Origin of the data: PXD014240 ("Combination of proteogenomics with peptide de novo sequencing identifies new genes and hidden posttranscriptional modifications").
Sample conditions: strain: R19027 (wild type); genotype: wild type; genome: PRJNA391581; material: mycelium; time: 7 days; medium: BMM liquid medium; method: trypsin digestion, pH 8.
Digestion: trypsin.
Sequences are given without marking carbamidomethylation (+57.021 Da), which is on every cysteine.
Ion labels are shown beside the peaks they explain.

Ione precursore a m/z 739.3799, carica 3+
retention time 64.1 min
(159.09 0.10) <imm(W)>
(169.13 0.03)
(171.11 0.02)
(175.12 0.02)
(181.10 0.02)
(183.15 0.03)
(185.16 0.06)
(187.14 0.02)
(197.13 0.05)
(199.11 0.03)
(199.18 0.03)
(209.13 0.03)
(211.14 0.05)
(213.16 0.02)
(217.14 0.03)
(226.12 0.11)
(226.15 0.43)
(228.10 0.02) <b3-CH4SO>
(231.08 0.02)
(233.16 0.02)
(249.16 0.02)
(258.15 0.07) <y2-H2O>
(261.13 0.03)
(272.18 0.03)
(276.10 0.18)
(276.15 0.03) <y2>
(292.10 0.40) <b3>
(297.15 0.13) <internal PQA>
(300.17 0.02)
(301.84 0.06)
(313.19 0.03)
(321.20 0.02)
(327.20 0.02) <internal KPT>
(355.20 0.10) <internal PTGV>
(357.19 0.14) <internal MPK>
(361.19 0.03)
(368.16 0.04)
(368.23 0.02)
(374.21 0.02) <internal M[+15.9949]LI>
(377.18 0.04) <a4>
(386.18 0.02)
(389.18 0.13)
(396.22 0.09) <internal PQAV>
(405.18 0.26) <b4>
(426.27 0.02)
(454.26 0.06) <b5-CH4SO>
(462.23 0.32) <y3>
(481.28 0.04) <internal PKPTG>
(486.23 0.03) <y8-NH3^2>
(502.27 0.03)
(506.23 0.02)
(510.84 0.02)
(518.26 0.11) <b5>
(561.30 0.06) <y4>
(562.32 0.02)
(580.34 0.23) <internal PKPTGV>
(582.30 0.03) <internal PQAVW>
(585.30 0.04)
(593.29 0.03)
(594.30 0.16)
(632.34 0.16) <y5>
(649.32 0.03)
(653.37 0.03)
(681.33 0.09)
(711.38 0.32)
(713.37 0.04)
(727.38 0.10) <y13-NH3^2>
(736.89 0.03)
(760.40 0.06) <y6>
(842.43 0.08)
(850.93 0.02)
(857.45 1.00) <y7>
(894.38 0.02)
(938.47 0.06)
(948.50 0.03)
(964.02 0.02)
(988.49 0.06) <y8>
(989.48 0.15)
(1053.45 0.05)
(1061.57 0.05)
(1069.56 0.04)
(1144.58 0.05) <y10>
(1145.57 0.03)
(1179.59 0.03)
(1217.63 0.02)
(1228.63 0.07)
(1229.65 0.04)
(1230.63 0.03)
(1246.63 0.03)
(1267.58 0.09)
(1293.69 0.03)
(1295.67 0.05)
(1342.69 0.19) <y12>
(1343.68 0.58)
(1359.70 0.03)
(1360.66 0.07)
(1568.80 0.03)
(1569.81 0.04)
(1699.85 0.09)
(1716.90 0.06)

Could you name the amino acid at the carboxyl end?
K (lysine).

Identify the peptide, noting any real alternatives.
SGM[+15.9949]LIMPKPTGVMPQAVWEK 85%; else SGMLIM[+15.9949]PKPTGVMPQAVWEK 15%
Localization is not certain.

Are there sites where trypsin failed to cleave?
No missed sites.

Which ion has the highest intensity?
That peak, m/z 857.45, is y7: the last 7 residues (PQAVWEK), charge 1+.